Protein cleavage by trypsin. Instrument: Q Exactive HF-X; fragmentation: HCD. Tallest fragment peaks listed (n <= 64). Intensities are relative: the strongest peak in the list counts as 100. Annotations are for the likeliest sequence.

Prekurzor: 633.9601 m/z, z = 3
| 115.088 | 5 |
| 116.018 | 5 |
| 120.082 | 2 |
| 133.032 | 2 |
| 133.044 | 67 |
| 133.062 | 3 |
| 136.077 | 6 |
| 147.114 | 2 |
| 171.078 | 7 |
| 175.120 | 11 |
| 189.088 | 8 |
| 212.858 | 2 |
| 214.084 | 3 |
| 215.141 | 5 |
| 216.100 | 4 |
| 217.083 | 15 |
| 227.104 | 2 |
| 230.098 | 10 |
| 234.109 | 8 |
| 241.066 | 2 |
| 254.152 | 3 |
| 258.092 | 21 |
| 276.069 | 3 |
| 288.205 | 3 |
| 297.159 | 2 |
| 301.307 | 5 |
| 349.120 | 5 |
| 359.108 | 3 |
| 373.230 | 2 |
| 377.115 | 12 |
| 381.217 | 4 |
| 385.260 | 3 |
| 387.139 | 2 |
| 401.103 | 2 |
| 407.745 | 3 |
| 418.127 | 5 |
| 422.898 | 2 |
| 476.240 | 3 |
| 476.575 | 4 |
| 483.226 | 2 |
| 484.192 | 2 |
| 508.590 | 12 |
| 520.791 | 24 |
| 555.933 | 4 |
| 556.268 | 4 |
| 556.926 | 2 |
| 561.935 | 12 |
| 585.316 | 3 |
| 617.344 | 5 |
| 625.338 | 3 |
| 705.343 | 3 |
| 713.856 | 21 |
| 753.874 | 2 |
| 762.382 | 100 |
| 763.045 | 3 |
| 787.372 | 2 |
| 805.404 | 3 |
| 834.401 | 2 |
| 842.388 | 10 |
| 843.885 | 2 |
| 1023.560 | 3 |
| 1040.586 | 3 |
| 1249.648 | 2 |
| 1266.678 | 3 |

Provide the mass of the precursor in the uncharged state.
Evaluating 3 × (m/z − 1.00728) gives 1898.858 Da.

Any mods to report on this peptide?
Yes, this peptide carries carbamidomethylation on C3, carbamidomethylation on C5 and carbamidomethylation on C11.

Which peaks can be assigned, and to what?
Imm-C(cam) = 133.044, y1 = 175.120, a2 = 189.088, b2 = 217.083, internal PE = 227.104, internal C(cam)P-CO = 230.098, internal C(cam)P = 258.092, internal DC(cam) = 276.069, y2 = 288.205, a3 = 349.120, b3-H2O = 359.108, b3 = 377.115, y3 = 385.260, internal C(cam)PE = 387.139, y6++ = 407.745, internal C(cam)PC(cam) = 418.127, internal PC(cam)PE = 484.192, y12+++ = 508.590, y8++ = 520.791, y13+++ = 561.935, y9++ = 585.316, y11-NH3++ = 705.343, y11++ = 713.856, y12-NH3++ = 753.874, y12++ = 762.382, y13++ = 842.388, y8-NH3 = 1023.560, y8 = 1040.586, y10-NH3 = 1249.648, y10 = 1266.678

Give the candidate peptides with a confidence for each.
TDC(cam)PC(cam)PEPELC(cam)RPIR
ID confidence: 0.99
Alternative assignments: nothing close